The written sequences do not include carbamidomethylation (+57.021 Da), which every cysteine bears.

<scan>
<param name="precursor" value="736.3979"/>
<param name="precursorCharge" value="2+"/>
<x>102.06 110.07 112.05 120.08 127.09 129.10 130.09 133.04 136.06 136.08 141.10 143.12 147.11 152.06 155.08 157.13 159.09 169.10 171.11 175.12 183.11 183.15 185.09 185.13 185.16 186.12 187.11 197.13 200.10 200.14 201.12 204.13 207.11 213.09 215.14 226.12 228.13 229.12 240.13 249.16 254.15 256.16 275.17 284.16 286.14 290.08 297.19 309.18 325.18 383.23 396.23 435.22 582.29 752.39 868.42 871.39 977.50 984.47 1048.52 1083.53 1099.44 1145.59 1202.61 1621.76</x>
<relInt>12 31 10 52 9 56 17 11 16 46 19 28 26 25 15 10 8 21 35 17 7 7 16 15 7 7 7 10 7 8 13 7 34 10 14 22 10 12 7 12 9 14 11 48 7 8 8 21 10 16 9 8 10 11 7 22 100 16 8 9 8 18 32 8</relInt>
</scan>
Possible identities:
1) VAVGPAPQAVFSNSK 99%
Formula: C66H106N18O20 | Theoretical neutral mass: 1470.7831 Da | Mass error: -1.2 ppm | Matched intensity: 40% | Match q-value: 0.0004 | Protein: Beta-galactoside alpha-2,6-sialyltransferase 1 (St6gal1, Q64685) | Residues: 51-65 | Protein's organism: Mus musculus | Order not shown by the fragments: V1-A2, P5-A6, P7-Q8, A9-V10, S12-S14
Fragment matches: imm(F) 120.08; y1-H2O 129.10; y1-NH3 130.09; a2 143.12; y1 147.11; b2 171.11; internal-GPA 226.12; internal-AVG 228.13; internal-VGP 254.15; internal-PQAV 396.23; y4 435.22; y5 582.29; y7 752.39; y9 977.50; y11 1145.59; y12 1202.61

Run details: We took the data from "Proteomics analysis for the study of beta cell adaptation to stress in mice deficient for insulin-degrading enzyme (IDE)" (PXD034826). Sampled organism(s): Mus musculus. Sample conditions: strain: NOD; material: pancreatic islets. Proteolysis: trypsin. What were the spectra measured on? timsTOF. Charge deconvolution was applied to those fragments whose charge was readable.